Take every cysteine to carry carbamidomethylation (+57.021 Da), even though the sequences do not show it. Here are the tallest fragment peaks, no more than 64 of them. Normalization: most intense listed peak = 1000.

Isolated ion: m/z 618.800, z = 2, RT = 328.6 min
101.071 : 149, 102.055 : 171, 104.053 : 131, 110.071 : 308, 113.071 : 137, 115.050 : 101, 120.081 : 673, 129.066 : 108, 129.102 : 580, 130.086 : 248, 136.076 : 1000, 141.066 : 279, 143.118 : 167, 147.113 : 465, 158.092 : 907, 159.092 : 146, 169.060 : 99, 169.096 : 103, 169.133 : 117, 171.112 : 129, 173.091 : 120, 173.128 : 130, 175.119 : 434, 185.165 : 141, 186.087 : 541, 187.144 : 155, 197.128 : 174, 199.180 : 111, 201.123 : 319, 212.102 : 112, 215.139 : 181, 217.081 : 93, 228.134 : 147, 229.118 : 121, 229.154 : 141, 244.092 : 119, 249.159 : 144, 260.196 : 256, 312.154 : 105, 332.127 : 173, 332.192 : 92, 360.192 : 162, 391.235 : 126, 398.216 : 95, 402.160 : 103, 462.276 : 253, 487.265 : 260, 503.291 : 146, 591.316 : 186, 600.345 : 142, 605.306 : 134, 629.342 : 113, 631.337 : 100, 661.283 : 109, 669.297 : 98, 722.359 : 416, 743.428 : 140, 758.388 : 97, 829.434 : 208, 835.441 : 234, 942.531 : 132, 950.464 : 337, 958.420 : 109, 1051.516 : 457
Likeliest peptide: NATDIMEAMLK 99%
Calculated mass: 1235.5890 Da; Species: Homo sapiens; Order not shown by the fragments: N1-A2
What each peak is: 158.09 a2, 129.10 y1-H2O, 186.09 b2, 147.11 y1, 1051.52 y9, 722.36 y6, 950.46 y8, 260.20 y2, 462.28 y4, 130.09 y1-NH3, 835.44 y7, 591.32 y5, 332.13 internal-MEA, 102.06 imm. E, 104.05 imm. M, 391.24 y3, 402.16 b4, 169.06 b2-NH3

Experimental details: The sample under study is from Homo sapiens. Conditions of this sample: material: ejaculated spermatozoa. Fragmentation: HCD.